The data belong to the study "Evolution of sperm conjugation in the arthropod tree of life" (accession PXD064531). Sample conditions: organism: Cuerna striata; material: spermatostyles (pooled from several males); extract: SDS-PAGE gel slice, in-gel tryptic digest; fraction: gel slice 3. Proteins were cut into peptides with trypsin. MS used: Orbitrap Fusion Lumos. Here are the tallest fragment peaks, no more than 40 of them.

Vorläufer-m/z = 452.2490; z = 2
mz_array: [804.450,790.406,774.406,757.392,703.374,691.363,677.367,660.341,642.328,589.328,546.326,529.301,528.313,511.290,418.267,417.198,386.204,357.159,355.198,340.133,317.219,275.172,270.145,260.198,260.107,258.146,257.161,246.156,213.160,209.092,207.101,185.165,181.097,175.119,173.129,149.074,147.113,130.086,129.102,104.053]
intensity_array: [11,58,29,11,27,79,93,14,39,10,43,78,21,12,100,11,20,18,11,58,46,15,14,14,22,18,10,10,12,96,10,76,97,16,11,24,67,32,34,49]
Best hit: ISNTLEAR
Probability correct: 0.95
Monoisotopic mass: 902.4821 Da | Mass error: +1.4 ppm | Matched intensity: 16% | Bonds covered: 6 of 7 | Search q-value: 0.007 | Neutral mass: 902.483 Da | Order not fixed by the main ion series: T4-L5
Peak assignments: 173.129 is a2, 175.119 is y1, 246.156 is y2, 511.290 is b5-H2O, 529.301 is b5, 589.328 is y5, 703.374 is y6, 790.406 is y7